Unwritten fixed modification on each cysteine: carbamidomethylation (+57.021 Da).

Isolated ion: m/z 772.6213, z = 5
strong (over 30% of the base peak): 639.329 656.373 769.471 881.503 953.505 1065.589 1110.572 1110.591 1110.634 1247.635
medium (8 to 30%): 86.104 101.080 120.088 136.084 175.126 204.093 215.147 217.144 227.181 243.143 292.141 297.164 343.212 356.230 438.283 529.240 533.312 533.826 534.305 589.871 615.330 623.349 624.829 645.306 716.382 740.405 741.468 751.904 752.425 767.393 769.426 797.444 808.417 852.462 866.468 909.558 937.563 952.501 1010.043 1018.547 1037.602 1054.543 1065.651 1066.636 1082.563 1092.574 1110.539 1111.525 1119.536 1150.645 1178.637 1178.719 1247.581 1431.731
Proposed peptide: LASLRDLPAQLLELYQQGFSLAALHPFVQPTHER
Confidence: 90%
Modified residues: none | Monoisotopic mass: 3858.0581 Da | Precursor error: +3.1 ppm | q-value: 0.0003 | Precursor neutral mass: 3858.070 Da | Order not shown by the fragments: L1-D6, P8-A9, L12-L21, A23-L24, P26-F27, P30-R34
Peak annotations: y5 at 639.33 | y6 at 767.39 | y7 at 866.47 | y9 at 1110.57 | y10 at 1247.64 | y12 at 1431.73 | y12++ at 716.38 | y13++ at 751.90 | b6 at 656.37 | b7 at 769.47 | b9 at 937.56 | b10 at 1065.59 | b10++ at 533.31 | b11 at 1178.72 | y9-H2O at 1092.57 | y10-H2O++ at 615.33 | b7-NH3 at 752.43 | a7 at 741.47 | a9 at 909.56

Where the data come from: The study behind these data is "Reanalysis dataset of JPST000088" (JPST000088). Sample origin: Homo sapiens. The protease here was trypsin. What were the spectra measured on? TripleTOF 5600.